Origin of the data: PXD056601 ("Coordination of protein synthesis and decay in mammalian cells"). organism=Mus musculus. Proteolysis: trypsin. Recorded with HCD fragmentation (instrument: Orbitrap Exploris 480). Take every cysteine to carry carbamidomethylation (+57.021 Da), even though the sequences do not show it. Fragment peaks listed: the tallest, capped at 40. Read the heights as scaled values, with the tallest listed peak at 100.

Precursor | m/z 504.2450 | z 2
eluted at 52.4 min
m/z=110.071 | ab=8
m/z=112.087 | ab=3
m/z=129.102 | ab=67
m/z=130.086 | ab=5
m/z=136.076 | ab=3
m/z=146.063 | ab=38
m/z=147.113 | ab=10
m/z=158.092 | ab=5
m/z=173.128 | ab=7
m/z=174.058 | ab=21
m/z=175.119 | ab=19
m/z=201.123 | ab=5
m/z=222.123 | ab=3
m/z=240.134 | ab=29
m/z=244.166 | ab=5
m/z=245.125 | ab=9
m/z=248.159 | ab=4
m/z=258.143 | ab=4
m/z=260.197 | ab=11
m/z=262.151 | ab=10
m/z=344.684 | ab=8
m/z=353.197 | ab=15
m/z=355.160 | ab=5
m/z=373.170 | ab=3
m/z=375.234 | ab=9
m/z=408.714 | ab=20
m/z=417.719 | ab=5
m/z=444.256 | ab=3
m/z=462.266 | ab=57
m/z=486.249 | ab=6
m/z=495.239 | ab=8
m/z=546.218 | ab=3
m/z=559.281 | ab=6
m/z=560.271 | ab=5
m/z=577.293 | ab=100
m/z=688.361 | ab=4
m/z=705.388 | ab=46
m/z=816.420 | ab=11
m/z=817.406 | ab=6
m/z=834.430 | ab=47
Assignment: [Acetyl]-MEKDSLSR
Est. probability: 99%
Runners-up: n/a
Precursor mass error: +0.1 ppm | Intensity explained: 81% | Backbone bonds with an ion: 7 of 7 | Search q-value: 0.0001 | Source protein: Cyclin-dependent kinase 6 (Cdk6, Q64261) | Protein positions: 1-8 | Measured neutral mass: 1006.475 Da | Order not shown by the fragments: none
Annotation:
577.293	y_5
462.266	y_4
834.430	y_7
705.388	y_6
146.063	a_1
240.134	internal EK-H2O
174.058	b_1
408.714	y_7-H2O^2+
175.119	y_1
353.197	y_6^2+
816.420	y_7-H2O
262.151	y_2
245.125	y_2-NH3
375.234	y_3
344.684	y_6-NH3^2+
495.239	prec-H2O^2+
173.128	internal SL-CO
559.281	y_5-H2O
817.406	y_7-NH3
417.719	y_7^2+
201.123	internal SL
355.160	internal EKD-H2O
560.271	y_5-NH3
158.092	y_1-NH3
688.361	y_6-NH3
258.143	internal EK
546.218	b_4
444.256	y_4-H2O
373.170	internal EKD
112.087	imm. R-NH3